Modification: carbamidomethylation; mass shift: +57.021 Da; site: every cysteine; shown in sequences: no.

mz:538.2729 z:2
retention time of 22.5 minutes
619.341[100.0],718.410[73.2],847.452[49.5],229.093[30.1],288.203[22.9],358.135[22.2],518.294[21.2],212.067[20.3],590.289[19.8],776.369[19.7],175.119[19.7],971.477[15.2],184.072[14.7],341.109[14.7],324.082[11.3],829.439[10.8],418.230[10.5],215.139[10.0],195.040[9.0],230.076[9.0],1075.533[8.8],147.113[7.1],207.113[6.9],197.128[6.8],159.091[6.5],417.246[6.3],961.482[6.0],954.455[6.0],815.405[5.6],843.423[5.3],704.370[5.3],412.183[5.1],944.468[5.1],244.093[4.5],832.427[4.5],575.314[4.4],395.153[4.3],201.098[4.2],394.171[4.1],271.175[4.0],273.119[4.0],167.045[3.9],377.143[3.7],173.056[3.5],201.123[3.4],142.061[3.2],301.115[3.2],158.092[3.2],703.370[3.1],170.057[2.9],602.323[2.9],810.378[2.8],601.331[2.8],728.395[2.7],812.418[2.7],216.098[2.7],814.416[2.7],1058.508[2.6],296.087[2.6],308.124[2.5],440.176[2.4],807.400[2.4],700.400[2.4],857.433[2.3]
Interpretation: NNEVTTEIR
Confidence: high
Modifications: none
Calculated monoisotopic mass: 1074.5306 Da
Backbone bonds with an ion: 7 of 8
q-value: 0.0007
Source protein: Collagen alpha-3(VI) chain (COL6A3, P12111)
Protein's organism: Homo sapiens
Stretches of unproven order: none
Peaks accounted for:
y1-NH3+	158.092
y1+	175.119
a2+	201.098
VT internal	201.123
b2-NH3+	212.067
NE-CO internal	216.098
b2+	229.093
NE internal	244.093
y2-NH3+	271.175
y2+	288.203
b3-NH3+	341.109
b3+	358.135
y3+	417.246
b4-NH3+	440.176
y4+	518.294
y5-H2O+	601.331
y5+	619.341
y6-H2O+	700.400
y6+	718.410
y7-H2O+	829.439
y7+	847.452
y8-NH3+	944.468
p+	1075.533

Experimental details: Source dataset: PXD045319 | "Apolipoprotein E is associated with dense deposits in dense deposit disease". Taxonomy: Homo sapiens. Proteolysis: trypsin.